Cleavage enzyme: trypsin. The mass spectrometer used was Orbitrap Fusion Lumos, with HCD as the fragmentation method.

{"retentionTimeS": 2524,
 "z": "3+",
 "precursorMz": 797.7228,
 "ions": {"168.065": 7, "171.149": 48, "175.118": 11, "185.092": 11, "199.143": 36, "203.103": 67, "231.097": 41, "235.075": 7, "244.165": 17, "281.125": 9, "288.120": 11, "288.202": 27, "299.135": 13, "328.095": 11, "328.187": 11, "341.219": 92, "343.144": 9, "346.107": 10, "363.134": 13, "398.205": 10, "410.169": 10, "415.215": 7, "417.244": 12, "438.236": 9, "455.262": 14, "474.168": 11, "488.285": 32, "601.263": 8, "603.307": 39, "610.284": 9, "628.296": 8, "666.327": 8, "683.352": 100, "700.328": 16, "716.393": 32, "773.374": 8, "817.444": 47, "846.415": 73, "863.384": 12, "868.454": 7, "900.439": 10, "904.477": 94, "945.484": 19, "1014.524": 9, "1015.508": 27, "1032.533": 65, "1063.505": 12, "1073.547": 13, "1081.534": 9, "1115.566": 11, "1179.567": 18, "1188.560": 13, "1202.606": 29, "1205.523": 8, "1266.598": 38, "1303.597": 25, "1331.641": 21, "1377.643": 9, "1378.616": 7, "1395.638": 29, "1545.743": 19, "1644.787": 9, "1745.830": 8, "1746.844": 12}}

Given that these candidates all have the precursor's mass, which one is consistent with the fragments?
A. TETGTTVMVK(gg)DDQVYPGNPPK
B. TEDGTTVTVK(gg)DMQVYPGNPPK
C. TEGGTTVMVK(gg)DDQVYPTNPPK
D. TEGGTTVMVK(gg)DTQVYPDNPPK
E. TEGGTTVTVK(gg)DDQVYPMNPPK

Choice E (TEGGTTVTVK(gg)DDQVYPMNPPK). Matched b and y ions stand at 4 for A, 4 for B, 6 for C, 6 for D and 15 for E.

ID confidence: 0.99
Matched peaks: 203.103: a2, 231.097: b2, 244.165: y2, 288.120: b3, 341.219: y3, 343.144: int. PMN, 438.236: y4-NH3, 455.262: y4, 628.296: b7-H2O, 666.327: y6-NH3, 683.352: y6, 773.374: b14(2+), 846.415: b9, 945.484: y8, 1015.508: y17-NH3(2+), 1073.547: y9, 1188.560: y10, 1303.597: y11, 1545.743: b14, 1644.787: y13, 1745.830: y14, 1746.844: y14 M+1
Further peaks fit a co-eluting peptide: VVESM(ox)QSTLDAEIR, charge 2, m/z 797.39; its peaks: 175.118: y1, 199.143: b2, 288.202: y2, 328.187: b3, 415.215: b4, 417.244: y3, 488.285: y4, 603.307: y5, 716.393: y6, 817.444: y7, 904.477: y8, 1032.533: y9, 1179.567: y10, 1266.598: y11, 1395.638: y12